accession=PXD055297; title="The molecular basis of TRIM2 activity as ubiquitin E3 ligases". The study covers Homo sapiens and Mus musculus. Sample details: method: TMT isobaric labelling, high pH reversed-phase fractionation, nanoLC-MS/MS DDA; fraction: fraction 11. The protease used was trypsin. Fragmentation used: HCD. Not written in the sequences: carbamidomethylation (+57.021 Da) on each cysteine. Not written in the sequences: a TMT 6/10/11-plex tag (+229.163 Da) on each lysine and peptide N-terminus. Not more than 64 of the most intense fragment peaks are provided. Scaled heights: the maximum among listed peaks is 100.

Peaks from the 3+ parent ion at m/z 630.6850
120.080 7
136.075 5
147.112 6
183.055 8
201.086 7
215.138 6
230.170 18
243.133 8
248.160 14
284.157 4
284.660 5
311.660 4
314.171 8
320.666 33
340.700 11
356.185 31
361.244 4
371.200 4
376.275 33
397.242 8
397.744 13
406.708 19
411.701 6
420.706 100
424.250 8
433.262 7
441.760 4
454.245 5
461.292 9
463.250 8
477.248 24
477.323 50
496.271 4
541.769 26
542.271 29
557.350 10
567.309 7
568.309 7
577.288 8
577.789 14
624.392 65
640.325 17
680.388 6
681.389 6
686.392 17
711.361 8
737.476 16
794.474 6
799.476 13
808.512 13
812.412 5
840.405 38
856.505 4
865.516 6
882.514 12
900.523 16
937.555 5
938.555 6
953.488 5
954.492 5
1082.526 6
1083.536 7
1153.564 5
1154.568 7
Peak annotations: 420.706: b(6)++; 624.392: y(3); 477.323: y(2); 840.405: b(6); 376.275: y(1); 320.666: b(4)++; 356.185: b(5)++; 542.271: b(8)++ isotope; 541.769: b(8)++; 477.248: b(7)++; 230.170: whole tag; 640.325: b(4); 737.476: y(4); 808.512: y(5); 577.288: b(9)++; 424.250: b(2); 243.133: EI internal; 711.361: b(5); 314.171: AEI internal; 201.086: AE internal; 120.080: immonium F; 1083.536: b(8) isotope; 1082.526: b(8); 411.701: b(6)-H2O++; 938.555: y(6) isotope; 215.138: EI-CO internal; 937.555: y(6); 954.492: b(7) isotope; 812.412: a(6); 1153.564: b(9); 953.488: b(7); 311.660: b(4)-H2O++
Peptide: GHTDAEIEAIFTK
Confidence in the match: 0.99
Other candidates: none close
Formula: C79[13C]8H138N18[15N]2O26
Calculated mass: 1889.0300 Da
Precursor error: +1.7 ppm
Intensity explained: 69%
Bond coverage: 10 of 12
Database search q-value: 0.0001
Observed mass: 1889.033 Da